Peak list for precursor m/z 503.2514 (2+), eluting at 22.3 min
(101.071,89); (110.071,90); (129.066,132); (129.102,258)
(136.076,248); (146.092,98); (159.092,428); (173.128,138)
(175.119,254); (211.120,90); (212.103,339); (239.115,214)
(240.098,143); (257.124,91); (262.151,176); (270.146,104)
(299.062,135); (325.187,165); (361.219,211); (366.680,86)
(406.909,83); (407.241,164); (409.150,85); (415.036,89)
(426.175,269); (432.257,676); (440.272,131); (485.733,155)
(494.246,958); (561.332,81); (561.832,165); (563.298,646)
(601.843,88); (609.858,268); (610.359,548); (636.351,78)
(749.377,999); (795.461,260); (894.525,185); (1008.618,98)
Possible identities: {"QQWMAVSR": "near certain, 99%"}
Modifications: none
Error: +2.0 ppm
Matched intensity: 55%
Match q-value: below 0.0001
Organism: Cellulophaga lytica
Neutral mass: 1004.488 Da
Assigned peaks:
(101.071,89) "a1"; (110.071,90) "none"; (129.066,132) "none"; (129.102,258) "none"
(136.076,248) "none"; (146.092,98) "none"; (159.092,428) "imm W"; (173.128,138) "none"
(175.119,254) "y1"; (211.120,90) "none"; (212.103,339) "none"; (239.115,214) "b2-H2O"
(240.098,143) "b2-NH3"; (257.124,91) "b2"; (262.151,176) "y2"; (270.146,104) "none"
(299.062,135) "none"; (325.187,165) "none"; (361.219,211) "y3"; (366.680,86) "y6-NH3²⁺"
(406.909,83) "none"; (407.241,164) "none"; (409.150,85) "none"; (415.036,89) "none"
(426.175,269) "b3-NH3"; (432.257,676) "y4"; (440.272,131) "none"; (485.733,155) "none"
(494.246,958) "precursor-H2O²⁺"; (561.332,81) "none"; (561.832,165) "none"; (563.298,646) "y5"
(601.843,88) "none"; (609.858,268) "none"; (610.359,548) "none"; (636.351,78) "none"
(749.377,999) "y6"; (795.461,260) "none"; (894.525,185) "none"; (1008.618,98) "none"

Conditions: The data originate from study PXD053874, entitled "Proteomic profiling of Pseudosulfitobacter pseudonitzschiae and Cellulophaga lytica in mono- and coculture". Species in the dataset: Cellulophaga lytica and Pseudosulfitobacter pseudonitzschiae. Proteins were cut into peptides with trypsin. Instrument used: Orbitrap Exploris 480. Fragmentation used: HCD.